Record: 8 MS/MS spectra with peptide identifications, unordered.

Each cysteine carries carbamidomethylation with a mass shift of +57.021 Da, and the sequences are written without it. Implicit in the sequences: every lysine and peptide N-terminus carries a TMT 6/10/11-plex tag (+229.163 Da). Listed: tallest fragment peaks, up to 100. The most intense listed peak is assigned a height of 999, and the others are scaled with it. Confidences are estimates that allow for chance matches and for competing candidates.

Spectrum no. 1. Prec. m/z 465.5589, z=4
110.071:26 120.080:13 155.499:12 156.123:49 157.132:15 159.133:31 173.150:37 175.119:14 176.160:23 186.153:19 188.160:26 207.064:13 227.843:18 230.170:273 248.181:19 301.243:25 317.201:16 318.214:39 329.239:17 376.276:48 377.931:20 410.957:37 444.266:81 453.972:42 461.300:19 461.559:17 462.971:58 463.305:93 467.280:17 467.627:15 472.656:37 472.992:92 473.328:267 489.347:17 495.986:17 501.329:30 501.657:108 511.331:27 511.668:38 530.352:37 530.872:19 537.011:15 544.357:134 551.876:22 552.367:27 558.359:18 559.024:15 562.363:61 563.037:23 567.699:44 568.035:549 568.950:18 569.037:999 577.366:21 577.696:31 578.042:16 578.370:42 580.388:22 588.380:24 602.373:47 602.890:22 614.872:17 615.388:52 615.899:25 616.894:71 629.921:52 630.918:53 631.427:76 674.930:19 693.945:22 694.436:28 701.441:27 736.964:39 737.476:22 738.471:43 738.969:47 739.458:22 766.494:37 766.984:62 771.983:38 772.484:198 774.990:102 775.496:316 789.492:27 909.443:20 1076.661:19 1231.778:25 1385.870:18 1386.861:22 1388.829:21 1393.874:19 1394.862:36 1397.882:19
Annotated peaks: 376.276 y(1), 473.328 y(2), 602.373 y(3), 701.441 y(4), 472.656 y(6)+++, 329.239 b(1), 444.266 b(2), 693.945 b(6)++, 462.971 b(6)+++, 301.243 a(1), 461.300 precursor-NH3++++, 230.170 whole tag, 463.305 b(6)+++ isotope
Best match: VDKKVEPK (confidence 90%)
Molecular formula: C74[13C]16H155N15[15N]4O21
Mass error: +0.1 ppm

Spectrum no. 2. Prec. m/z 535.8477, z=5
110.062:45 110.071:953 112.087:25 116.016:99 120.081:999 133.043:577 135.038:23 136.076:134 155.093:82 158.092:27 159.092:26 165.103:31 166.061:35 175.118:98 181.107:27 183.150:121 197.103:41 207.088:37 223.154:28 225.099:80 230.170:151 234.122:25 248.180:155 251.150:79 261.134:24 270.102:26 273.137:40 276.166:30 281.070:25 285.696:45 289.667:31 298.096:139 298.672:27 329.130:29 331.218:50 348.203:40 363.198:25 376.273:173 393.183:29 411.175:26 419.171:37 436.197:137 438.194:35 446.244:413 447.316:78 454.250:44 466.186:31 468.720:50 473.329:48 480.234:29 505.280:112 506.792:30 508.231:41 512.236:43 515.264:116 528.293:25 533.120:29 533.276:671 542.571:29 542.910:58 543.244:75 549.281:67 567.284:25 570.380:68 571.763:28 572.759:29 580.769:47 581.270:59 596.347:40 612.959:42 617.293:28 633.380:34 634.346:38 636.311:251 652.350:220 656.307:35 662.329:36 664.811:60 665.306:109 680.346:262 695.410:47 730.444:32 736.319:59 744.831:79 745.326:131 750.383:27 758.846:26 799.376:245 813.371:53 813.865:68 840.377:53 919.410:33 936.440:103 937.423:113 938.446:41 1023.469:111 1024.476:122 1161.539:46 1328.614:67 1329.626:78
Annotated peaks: 175.118 y(1), 276.166 y(2), 436.197 y(3), 549.281 y(4), 636.311 y(5), 799.376 y(6), 936.440 y(7), 468.720 y(7)++, 1023.469 y(8), 512.236 y(8)++, 580.769 y(9)++, 1328.614 y(11), 664.811 y(11)++, 744.831 y(12)++, 542.571 y(13)+++, 331.218 b(1), 446.244 b(2), 533.276 b(3), 680.346 b(4), 840.377 b(5), 937.423 b(6), 158.092 y(1)-NH3, 419.171 y(3)-NH3, 571.763 y(9)-H2O++, 656.307 y(11)-NH3++, 736.319 y(12)-NH3++, 515.264 b(3)-H2O, 662.329 b(4)-H2O, 919.410 b(6)-H2O, 665.306 b(9)-H2O++, 505.280 a(3), 652.350 a(4), 197.103 int(HS-CO), 207.088 int(HS-H2O), 223.154 int(LH-CO), 225.099 int(HS), 251.150 int(LH), 270.102 int(HC-CO), 298.096 int(HC), 329.130 int(CPA), 348.203 int(PLH), 466.186 int(HCPA), 508.231 int(CPLH), 110.071 imm(H), 112.087 imm(R-NH3), 120.081 imm(F), 133.043 imm(C(cam)), 136.076 imm(Y), 230.170 whole tag, 581.270 y(9)++ isotope, 745.326 y(12)++ isotope, 1024.476 y(8) isotope, 1329.626 y(11) isotope
Best match: TDSFCPLHCPAHSHYSICTR (confidence 99%)
Molecular formula: C111[13C]4H172N33[15N]O34S3
Mass error: -0.8 ppm

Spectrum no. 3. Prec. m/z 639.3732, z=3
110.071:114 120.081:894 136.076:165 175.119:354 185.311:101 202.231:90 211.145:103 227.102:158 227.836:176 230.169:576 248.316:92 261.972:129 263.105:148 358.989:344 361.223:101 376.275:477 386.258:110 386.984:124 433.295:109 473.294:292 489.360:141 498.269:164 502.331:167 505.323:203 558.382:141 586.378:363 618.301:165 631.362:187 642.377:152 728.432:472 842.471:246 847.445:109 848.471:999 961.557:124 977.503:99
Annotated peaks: 175.119 y(1), 502.331 y(4), 728.432 y(6), 842.471 y(7), 386.258 b(2), 473.294 b(3), 586.378 b(4), 848.471 b(6), 961.557 b(7), 558.382 a(4), 227.102 int(PE), 263.105 int(FD), 120.081 imm(F), 230.169 whole tag
Best match: GVSLFDIINPEIITR (confidence 99%)
Molecular formula: C85[13C]4H147N20[15N]O25
Mass error: -0.2 ppm

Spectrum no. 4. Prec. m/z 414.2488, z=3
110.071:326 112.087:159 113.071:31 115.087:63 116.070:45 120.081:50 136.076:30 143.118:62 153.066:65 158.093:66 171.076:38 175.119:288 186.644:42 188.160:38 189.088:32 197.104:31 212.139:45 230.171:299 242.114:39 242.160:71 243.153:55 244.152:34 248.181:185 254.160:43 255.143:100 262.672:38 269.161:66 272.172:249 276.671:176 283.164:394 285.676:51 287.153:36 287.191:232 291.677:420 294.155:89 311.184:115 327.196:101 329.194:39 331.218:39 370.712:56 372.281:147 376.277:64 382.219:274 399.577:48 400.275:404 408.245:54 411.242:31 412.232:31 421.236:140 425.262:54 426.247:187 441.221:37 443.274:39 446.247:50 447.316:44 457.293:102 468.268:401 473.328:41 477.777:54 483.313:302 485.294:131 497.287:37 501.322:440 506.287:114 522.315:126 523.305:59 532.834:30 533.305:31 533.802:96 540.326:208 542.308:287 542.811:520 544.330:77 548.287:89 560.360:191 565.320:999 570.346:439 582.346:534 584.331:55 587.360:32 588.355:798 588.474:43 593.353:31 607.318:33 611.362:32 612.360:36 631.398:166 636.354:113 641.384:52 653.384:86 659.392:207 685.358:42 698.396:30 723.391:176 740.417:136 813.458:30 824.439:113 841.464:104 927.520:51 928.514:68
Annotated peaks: 376.277 y(1), 473.328 y(2), 588.355 y(3), 659.392 y(4), 813.458 y(6), 331.218 b(1), 582.346 b(4), 653.384 b(5), 570.346 y(3)-H2O, 285.676 y(3)-H2O++, 641.384 y(4)-H2O, 698.396 y(5)-H2O, 400.275 a(2), 408.245 precursor-H2O+++, 230.171 whole tag
Best match: TPPGADPK (confidence 95%)
Molecular formula: C50[13C]8H95N11[15N]2O16
Mass error: +1.4 ppm

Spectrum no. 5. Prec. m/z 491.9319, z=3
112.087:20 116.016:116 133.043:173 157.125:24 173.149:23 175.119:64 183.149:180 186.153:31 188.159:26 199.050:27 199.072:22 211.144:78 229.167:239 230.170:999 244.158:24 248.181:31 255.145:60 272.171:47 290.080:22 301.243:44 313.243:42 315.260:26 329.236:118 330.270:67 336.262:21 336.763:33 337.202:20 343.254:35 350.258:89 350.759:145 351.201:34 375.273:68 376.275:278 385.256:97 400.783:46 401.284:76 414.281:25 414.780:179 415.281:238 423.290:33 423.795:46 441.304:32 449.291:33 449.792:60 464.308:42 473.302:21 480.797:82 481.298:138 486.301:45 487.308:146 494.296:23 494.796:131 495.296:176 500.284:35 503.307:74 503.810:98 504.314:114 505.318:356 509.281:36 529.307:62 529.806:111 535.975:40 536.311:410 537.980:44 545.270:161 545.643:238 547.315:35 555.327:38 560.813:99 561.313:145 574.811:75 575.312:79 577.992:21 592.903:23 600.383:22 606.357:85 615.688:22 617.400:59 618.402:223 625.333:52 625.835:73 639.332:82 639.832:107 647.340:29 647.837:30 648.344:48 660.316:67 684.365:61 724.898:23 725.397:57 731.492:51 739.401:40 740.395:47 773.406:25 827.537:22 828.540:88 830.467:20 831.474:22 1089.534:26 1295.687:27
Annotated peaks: 175.119 y(1), 272.171 y(2), 385.256 y(3), 500.284 y(4), 660.316 y(5), 773.406 y(6), 351.201 b(3)++, 1089.534 b(6), 545.270 b(6)++, 255.145 y(2)-NH3, 555.327 b(2)-NH3, 684.365 b(3)-NH3, 112.087 imm(R-NH3), 133.043 imm(C(cam)), 230.170 whole tag
Best match: RWELCDIPR (confidence 90%)
Molecular formula: C62[13C]4H105N18[15N]O17S
Mass error: -1.5 ppm

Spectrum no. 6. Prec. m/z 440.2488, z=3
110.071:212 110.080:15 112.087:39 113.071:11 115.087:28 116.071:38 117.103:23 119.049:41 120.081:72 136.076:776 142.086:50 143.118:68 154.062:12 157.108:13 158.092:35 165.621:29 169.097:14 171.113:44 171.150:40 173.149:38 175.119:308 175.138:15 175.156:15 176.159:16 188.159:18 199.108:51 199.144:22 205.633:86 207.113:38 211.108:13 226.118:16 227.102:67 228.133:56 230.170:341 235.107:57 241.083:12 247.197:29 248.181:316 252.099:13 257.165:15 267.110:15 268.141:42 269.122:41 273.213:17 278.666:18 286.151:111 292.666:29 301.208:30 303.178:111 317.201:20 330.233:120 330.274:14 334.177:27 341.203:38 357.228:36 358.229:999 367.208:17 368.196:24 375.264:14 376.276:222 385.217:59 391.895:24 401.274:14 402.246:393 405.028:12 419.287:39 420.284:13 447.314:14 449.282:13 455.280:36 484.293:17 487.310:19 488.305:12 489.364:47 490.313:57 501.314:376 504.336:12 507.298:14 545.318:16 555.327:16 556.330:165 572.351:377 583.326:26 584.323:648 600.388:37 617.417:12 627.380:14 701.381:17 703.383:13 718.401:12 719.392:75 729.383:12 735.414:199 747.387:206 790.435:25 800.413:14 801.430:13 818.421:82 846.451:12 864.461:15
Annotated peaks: 175.119 y(1), 303.178 y(2), 402.246 y(3), 501.314 y(4), 572.351 y(5), 735.414 y(6), 864.461 y(7), 358.229 b(1), 455.280 b(2), 584.323 b(3), 747.387 b(4), 818.421 b(5), 157.108 y(1)-H2O, 158.092 y(1)-NH3, 286.151 y(2)-NH3, 385.217 y(3)-NH3, 555.327 y(5)-NH3, 846.451 y(7)-H2O, 729.383 b(4)-H2O, 800.413 b(5)-H2O, 330.233 a(1), 556.330 a(3), 719.392 a(4), 790.435 a(5), 143.118 int(AV-CO), 171.113 int(AV), 171.150 int(VV-CO), 199.108 int(PE-CO), 199.144 int(VV), 207.113 int(YA-CO), 227.102 int(PE), 228.133 int(VQ), 235.107 int(YA), 334.177 int(YAV), 112.087 imm(R-NH3), 136.076 imm(Y), 230.170 whole tag
Best match: QPEYAVVQR (confidence 99%)
Molecular formula: C56[13C]4H96N15[15N]O17
Mass error: +0.1 ppm

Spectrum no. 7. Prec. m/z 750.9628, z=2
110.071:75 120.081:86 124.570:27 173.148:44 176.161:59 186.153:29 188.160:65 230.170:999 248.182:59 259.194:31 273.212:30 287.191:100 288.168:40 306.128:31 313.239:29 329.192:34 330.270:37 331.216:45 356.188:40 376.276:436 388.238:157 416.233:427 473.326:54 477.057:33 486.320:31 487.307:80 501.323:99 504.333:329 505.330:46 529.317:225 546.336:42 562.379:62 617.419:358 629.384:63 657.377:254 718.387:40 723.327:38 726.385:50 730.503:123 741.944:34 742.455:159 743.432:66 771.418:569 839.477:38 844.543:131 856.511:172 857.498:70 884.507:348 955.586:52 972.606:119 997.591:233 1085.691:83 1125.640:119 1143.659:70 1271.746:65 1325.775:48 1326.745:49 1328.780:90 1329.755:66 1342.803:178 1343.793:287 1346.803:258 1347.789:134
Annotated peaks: 376.276 y(1), 504.333 y(2), 617.419 y(3), 730.503 y(4), 844.543 y(5), 972.606 y(6), 1085.691 y(7), 287.191 b(1), 416.233 b(2), 529.317 b(3), 657.377 b(4), 771.418 b(5), 884.507 b(6), 997.591 b(7), 1125.640 b(8), 487.307 y(2)-NH3, 955.586 y(6)-NH3, 259.194 a(1), 388.238 a(2), 501.323 a(3), 629.384 a(4), 856.511 a(6), 741.944 precursor-H2O++, 742.455 precursor-NH3++, 230.170 whole tag
Best match: GEIQNILQK (confidence 99%)
Molecular formula: C61[13C]8H119N15[15N]2O19
Mass error: +2.2 ppm

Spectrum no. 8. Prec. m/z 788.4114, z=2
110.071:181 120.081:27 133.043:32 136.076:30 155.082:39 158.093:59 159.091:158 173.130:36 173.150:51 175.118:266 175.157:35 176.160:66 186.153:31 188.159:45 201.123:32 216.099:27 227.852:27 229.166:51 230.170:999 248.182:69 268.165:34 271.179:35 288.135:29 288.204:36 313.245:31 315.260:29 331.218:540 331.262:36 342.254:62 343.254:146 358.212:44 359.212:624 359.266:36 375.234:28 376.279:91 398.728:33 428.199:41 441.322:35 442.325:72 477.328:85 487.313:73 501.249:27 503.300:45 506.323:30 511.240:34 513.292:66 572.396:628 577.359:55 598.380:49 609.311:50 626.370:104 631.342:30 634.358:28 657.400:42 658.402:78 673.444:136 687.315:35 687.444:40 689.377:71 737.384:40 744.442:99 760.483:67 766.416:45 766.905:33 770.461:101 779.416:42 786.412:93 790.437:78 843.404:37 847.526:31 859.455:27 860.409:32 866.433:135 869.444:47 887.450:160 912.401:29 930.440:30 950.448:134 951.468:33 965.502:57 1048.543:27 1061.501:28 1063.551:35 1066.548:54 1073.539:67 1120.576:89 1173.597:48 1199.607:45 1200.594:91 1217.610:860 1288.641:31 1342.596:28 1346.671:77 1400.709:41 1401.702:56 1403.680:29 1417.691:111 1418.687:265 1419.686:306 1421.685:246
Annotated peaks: 175.118 y(1), 288.204 y(2), 375.234 y(3), 503.300 y(4), 689.377 y(5), 950.448 y(7), 1063.551 y(8), 1120.576 y(9), 1217.610 y(10), 609.311 y(10)++, 359.212 b(1), 513.292 b(3), 626.370 b(4), 786.412 b(5), 887.450 b(6), 1073.539 b(7), 1288.641 b(9), 1401.702 b(10), 158.093 y(1)-NH3, 271.179 y(2)-NH3, 358.212 y(3)-NH3, 1199.607 y(10)-H2O, 1200.594 y(10)-NH3, 869.444 b(6)-H2O, 331.218 a(1), 598.380 a(4), 859.455 a(6), 779.416 precursor-H2O++, 268.165 int(PGL), 428.199 int(PGLC), 133.043 imm(C(cam)), 159.091 imm(W), 230.170 whole tag
Best match: EPGLCTWQSLR (confidence 99%)
Molecular formula: C66[13C]4H111N18[15N]O20S
Mass error: +0.3 ppm

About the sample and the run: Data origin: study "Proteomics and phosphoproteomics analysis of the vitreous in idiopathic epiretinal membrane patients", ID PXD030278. Sample: Homo sapiens. Sample details: material: vitreous humor. The protein sample was treated with trypsin for digestion. Spectra from Orbitrap Exploris 480, fragmentation method HCD.